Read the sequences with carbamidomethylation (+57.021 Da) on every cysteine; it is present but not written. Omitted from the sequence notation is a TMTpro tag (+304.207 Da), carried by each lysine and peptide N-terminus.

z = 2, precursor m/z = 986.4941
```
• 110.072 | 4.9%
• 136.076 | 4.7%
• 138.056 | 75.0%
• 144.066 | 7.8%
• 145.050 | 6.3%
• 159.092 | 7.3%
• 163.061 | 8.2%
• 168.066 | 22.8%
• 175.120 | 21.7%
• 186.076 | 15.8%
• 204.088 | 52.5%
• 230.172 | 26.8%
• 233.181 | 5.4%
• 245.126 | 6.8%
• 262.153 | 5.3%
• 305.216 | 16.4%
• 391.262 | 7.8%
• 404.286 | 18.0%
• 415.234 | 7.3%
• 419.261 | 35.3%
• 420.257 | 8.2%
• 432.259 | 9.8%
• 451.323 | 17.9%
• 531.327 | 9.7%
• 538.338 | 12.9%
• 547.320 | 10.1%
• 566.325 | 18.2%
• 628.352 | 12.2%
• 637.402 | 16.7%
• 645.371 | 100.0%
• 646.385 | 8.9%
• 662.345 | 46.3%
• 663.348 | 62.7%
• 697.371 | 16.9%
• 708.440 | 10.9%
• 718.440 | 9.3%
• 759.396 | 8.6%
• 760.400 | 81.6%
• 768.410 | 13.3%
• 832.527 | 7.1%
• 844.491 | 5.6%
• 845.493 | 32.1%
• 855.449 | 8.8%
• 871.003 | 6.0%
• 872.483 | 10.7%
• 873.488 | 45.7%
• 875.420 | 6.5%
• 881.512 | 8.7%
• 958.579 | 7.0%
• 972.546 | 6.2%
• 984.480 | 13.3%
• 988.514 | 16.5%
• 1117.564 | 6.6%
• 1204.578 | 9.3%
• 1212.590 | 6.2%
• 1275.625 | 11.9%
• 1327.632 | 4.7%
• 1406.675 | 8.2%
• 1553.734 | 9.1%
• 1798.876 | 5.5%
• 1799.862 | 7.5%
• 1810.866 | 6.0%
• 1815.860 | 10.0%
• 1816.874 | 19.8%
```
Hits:
1. NFMASELDDNVGLSR (confidence 99%)
Modified residues: only the fixed ones
Elemental formula: C77[13C]7H135N21[15N]2O29S
Monoisotopic mass: 1970.9692 Da
Share of listed intensity explained: 43%
Backbone bonds with an ion: 13 of 14
Observed mass: 1970.974 Da
Annotated peaks: y1 at 175.120 | y2-NH3 at 245.126 | y2 at 262.153 | intact tag at 305.216 | a1 at 391.262 | y4-NH3 at 415.234 | b1 at 419.261 | y4 at 432.259 | y5 at 531.327 | a2 at 538.338 | b2 at 566.325 | y6-NH3 at 628.352 | y6 at 645.371 | b3 at 697.371 | y7 at 760.400 | b4 at 768.410 | b5 at 855.449 | y8 at 875.420 | b6 at 984.480 | y9 at 988.514 | y10 at 1117.564 | y11 at 1204.578 | b8 at 1212.590 | y12 at 1275.625 | b9 at 1327.632 | y13 at 1406.675 | y14 at 1553.734

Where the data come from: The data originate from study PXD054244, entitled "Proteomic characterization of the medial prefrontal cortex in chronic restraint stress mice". organism=Mus musculus. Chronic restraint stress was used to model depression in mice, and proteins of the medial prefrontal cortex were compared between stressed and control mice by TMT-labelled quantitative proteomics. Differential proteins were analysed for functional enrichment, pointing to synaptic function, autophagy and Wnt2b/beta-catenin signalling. Sample details: material: medial prefrontal cortex. Proteins were cut into peptides with trypsin. Mass spectrometer: Orbitrap Fusion Lumos.